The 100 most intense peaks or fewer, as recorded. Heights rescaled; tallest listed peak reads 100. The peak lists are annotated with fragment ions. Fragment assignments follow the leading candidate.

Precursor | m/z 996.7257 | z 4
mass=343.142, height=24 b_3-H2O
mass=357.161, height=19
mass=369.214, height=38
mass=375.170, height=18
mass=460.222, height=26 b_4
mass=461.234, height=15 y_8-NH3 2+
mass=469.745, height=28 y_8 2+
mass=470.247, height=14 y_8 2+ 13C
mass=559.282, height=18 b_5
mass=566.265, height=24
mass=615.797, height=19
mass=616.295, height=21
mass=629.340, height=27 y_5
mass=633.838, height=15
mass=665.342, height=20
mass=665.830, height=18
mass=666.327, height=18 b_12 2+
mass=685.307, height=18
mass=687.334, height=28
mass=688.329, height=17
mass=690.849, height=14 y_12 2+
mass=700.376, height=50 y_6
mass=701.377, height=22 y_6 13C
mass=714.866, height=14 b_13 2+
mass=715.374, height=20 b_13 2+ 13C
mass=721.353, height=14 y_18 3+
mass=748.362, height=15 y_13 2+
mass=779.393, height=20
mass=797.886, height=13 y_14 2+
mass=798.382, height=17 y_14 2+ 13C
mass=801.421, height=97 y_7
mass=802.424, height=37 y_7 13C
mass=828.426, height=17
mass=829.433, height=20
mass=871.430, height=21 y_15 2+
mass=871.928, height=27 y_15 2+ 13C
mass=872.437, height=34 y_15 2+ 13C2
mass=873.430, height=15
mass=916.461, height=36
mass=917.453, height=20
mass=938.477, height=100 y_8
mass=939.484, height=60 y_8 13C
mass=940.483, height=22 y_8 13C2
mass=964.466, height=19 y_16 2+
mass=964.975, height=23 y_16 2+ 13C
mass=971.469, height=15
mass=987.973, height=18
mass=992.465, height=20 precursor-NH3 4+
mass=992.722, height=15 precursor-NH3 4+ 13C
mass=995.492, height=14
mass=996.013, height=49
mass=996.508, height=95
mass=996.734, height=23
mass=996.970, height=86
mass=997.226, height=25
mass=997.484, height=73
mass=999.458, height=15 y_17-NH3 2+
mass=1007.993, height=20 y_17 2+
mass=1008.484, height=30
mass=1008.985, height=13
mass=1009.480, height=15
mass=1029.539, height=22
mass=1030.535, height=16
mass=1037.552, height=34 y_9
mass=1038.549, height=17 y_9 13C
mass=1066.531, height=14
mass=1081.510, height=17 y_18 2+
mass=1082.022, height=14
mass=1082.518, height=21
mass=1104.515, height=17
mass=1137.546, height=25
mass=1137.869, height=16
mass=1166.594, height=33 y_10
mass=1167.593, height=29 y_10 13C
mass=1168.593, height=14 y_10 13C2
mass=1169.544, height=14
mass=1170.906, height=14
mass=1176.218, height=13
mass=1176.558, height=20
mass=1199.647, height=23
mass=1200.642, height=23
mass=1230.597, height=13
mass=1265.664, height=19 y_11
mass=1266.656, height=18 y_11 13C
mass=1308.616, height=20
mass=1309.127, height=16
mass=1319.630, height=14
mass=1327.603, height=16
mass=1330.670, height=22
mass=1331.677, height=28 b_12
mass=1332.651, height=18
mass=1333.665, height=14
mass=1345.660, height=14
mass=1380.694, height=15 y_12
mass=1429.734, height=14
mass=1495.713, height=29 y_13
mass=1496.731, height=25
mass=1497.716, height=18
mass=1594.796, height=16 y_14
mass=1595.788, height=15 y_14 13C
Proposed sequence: VTC[+57.0215]VVVDISKDDPEVQFSWFVDDVEVHTAQTQPR, carrying a potassium ion in place of a proton (+37.956 Da) at an undetermined site
Conf.: high

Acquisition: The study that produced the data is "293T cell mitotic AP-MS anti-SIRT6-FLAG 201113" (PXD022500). The material is from Homo sapiens. The sample: strain: HEK293T; material: cells; treatment: paclitaxel (mitotic arrest); time: mitosis; medium: DMEM with 10% fetal bovine serum; extract: anti-FLAG immunoprecipitation, in-gel digest. Proteins were digested with trypsin. Instrument: Q Exactive HF (fragmentation by HCD).